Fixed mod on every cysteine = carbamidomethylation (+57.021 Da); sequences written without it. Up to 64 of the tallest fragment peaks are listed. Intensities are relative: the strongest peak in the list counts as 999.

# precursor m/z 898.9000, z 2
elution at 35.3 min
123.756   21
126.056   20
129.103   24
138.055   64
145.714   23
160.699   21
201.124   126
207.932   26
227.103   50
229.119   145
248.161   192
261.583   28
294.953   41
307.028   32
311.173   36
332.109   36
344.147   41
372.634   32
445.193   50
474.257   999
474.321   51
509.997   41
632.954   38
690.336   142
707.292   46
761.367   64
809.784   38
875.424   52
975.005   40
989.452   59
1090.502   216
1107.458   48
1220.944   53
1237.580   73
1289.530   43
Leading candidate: DLDTDFTNNASQ[+0.9840]PETK
How sure: secure
Close rivals: none found
Modifications: deamidation on Q12
Calculated mass: 1795.7748 Da
Precursor mass error: +5.9 ppm
Explained intensity: 78%
Taxon: Homo sapiens
Observed mass: 1795.785 Da
Order not shown by the fragments: D1-L2, S11-Q12, P13-E14, T15-K16
Matched peaks: y2 = 248.16; y4 = 474.26; y6 = 690.34; y7 = 761.37; y8 = 875.42; y9 = 989.45; y10 = 1090.50; y11 = 1237.58; b2 = 229.12; b3 = 344.15; b4 = 445.19; b6 = 707.29; b10 = 1107.46; y1-H2O = 129.10; a2 = 201.12; int Q[+0.9840]P = 227.10; int DTD = 332.11

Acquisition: Sample organism: Homo sapiens. Protein digestion was performed with trypsin. Fragmentation = HCD.